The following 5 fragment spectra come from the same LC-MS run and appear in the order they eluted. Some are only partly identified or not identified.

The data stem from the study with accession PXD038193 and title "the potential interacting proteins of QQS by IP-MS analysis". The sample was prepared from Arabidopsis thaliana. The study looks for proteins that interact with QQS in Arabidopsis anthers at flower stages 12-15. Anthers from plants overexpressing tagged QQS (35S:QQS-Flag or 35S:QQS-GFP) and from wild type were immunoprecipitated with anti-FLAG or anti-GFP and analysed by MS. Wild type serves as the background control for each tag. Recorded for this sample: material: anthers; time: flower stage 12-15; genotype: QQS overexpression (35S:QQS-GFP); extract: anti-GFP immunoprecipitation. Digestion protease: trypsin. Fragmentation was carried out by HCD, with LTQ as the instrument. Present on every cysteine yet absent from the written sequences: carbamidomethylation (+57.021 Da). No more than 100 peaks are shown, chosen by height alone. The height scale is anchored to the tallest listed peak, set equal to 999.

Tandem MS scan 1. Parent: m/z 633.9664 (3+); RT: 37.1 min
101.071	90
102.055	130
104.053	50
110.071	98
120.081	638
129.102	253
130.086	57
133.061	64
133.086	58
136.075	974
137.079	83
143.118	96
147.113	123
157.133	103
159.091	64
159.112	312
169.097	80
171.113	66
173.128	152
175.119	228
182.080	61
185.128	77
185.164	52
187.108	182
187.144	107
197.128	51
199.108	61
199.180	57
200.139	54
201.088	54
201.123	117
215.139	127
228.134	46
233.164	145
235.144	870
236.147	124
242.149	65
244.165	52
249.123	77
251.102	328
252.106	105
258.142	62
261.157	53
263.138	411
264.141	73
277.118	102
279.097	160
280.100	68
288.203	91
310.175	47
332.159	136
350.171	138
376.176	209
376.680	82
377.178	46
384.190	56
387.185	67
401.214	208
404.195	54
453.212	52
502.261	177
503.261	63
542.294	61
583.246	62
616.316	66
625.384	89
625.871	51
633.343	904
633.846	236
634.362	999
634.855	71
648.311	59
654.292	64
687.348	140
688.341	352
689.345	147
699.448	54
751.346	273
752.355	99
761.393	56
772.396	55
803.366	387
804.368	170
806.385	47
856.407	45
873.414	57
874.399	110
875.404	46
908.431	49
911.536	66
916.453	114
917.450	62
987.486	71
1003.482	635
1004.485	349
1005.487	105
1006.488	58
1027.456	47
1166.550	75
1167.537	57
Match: SVAEITNSAFEPASMM(ox)AK - 0.80 or SVAEITNSAFEPASM(ox)MAK - 0.10
The peaks do not settle the modification site.
Fragment matches, assuming the first:
102.055	imm. E
104.053	imm. M
120.081	imm. F
129.102	y1-H2O
130.086	y1-NH3
147.113	y1
159.112	a2
169.097	b2-H2O
187.108	b2
200.139	y2-H2O
201.123	y2-NH3
258.142	b3
376.176	y7(2+)
376.680	y7(2+) M+1
387.185	b4
654.292	y6
687.348	y7-CH4SO
751.346	y7
752.355	y7 M+1
856.407	b9-NH3
1003.482	b10-NH3
1004.485	b10-NH3 M+1
1005.487	b10-NH3 M+2
1006.488	b10-NH3 M+3
1027.456	y9

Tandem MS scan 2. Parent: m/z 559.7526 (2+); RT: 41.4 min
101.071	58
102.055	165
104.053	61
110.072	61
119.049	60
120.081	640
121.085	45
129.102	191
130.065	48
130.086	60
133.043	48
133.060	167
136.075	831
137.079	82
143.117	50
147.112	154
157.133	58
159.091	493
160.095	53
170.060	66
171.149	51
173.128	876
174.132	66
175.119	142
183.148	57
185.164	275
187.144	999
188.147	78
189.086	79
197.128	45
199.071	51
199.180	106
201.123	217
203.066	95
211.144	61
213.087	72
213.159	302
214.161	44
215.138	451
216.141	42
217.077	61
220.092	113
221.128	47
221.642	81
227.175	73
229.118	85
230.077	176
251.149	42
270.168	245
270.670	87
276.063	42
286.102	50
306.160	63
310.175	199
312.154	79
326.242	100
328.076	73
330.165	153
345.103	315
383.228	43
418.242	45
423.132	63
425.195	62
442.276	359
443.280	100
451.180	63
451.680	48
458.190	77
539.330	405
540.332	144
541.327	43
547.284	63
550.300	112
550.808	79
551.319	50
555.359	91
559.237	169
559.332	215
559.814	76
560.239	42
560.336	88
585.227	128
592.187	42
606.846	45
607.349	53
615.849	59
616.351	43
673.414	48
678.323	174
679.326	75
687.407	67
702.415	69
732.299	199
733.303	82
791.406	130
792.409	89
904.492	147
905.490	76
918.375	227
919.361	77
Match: SLWFCDYK - 0.85 or another sequence or form - 0.15
Fragment matches:
120.081	imm. F
121.085	imm. F M+1
129.102	y1-H2O
130.086	y1-NH3
133.043	imm. C(cam)
136.075	imm. Y
137.079	imm. Y M+1
147.112	y1
159.091	imm. W
160.095	imm. W M+1
173.128	a2
174.132	a2 M+1
201.123	b2
310.175	y2
423.132	int. FCD
451.180	y6-NH3(2+)
451.680	y6-NH3(2+) M+1
585.227	y4
732.299	y5
733.303	y5 M+1
918.375	y6

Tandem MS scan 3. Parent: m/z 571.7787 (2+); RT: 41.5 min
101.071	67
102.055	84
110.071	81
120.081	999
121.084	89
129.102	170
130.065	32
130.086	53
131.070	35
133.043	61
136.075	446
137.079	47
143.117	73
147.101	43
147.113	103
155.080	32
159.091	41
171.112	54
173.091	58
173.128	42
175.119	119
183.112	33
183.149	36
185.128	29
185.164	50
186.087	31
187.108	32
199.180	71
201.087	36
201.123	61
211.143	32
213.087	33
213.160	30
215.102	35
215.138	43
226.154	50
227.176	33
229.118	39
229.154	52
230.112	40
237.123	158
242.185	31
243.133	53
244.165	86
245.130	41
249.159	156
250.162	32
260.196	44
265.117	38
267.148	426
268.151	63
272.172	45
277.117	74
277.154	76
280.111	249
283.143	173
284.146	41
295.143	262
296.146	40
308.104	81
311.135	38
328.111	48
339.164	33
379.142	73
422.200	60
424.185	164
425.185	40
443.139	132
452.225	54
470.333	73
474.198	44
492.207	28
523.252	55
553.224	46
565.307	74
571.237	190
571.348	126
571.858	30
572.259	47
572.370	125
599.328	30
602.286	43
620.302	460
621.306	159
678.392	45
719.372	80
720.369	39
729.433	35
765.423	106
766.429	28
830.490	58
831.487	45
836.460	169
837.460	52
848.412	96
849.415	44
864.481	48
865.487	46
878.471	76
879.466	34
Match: FFEVPTGW(diox)K - 0.90
Fragment matches:
102.055	imm. E
120.081	imm. F
121.084	imm. F M+1
129.102	y1-H2O
130.086	y1-NH3
147.113	y1
159.091	imm. W
267.148	a2
268.151	a2 M+1
295.143	b2
296.146	b2 M+1
422.200	y3
424.185	b3
425.185	b3 M+1
474.198	int. PTGW(diox)
523.252	b4
602.286	b5-H2O
620.302	b5
621.306	b5 M+1
719.372	y6
720.369	y6 M+1
848.412	y7
849.415	y7 M+1

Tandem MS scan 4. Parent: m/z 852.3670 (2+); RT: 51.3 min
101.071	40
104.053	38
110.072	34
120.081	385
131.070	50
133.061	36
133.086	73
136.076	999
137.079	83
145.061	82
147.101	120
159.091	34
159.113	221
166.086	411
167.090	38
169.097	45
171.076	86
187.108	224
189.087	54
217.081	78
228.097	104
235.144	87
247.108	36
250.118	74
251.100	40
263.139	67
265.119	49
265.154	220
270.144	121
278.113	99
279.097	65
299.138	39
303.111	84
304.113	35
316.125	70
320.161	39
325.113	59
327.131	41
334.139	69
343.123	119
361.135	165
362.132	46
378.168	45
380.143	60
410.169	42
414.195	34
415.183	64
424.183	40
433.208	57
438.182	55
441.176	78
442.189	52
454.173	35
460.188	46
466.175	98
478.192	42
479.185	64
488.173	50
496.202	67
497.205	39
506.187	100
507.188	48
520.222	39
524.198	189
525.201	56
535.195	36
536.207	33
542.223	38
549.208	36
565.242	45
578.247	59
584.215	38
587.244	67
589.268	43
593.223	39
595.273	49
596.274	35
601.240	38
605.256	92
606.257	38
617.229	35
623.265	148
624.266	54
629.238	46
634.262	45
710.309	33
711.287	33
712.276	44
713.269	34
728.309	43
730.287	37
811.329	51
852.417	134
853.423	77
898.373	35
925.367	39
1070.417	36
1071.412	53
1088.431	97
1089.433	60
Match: GSTDYVGMNYYTSVF - 0.99
Fragment matches:
104.053	imm. M
120.081	imm. F
136.076	imm. Y
137.079	imm. Y M+1
145.061	b2
159.113	int. SV-CO
166.086	y1
167.090	y1 M+1
169.097	int. SV-H2O
171.076	int. ST-H2O
187.108	int. SV
189.087	int. ST
217.081	int. TD
228.097	b3-H2O
235.144	int. YV-CO
247.108	int. YT-H2O
250.118	int. NY-CO
263.139	int. YV
265.119	int. YT
265.154	y2
278.113	int. NY
279.097	int. DY
299.138	int. YY-CO
303.111	int. GMN
304.113	int. STD
320.161	int. YVG
327.131	int. YY
343.123	b4-H2O
361.135	b4
362.132	int. TDY-H2O
378.168	int. DYV
380.143	int. TDY
441.176	int. NYY
466.175	int. GMNY
496.202	a5
497.205	a5 M+1
506.187	b5-H2O
507.188	b5-H2O M+1
524.198	b5
525.201	b5 M+1
542.223	int. NYYT
595.273	a6
596.274	a6 M+1
605.256	b6-H2O
606.257	b6-H2O M+1
623.265	b6
624.266	b6 M+1
811.329	b8
925.367	b9
1070.417	b10-H2O
1071.412	b10-NH3
1088.431	b10
1089.433	b10 M+1

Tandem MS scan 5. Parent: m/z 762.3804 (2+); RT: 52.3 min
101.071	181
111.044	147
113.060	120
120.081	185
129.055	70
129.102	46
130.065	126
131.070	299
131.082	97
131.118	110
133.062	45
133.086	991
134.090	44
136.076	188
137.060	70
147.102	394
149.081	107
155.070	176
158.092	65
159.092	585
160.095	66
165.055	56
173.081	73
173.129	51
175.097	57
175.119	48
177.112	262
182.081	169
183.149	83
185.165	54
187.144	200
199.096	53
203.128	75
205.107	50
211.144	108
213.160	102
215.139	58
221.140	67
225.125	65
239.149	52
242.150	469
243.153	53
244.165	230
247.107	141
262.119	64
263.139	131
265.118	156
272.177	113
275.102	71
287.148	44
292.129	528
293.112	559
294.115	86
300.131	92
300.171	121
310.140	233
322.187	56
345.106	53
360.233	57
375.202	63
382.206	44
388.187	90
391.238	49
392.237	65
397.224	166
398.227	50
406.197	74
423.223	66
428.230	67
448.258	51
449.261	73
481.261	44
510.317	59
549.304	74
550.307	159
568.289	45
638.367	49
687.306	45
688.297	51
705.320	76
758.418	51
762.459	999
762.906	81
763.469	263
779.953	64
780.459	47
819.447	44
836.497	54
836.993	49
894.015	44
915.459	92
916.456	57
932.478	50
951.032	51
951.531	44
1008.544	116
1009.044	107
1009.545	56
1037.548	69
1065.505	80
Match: EYLQGNPLWLQY - 0.99
Fragment matches:
101.071	imm. Q
136.076	imm. Y
159.092	imm. W
160.095	imm. W M+1
182.081	y1
265.118	a2
275.102	b2-H2O
292.129	y2-H2O
293.112	b2
294.115	b2 M+1
300.131	int. QGN
310.140	y2
382.206	int. GNPL
388.187	b3-H2O
397.224	int. PLW
398.227	int. PLW M+1
406.197	b3
423.223	y3
428.230	int. WLQ
638.367	int. PLWLQ
687.306	b6-H2O
688.297	b6-NH3
705.320	b6
819.447	y6
915.459	b8
916.456	b8 M+1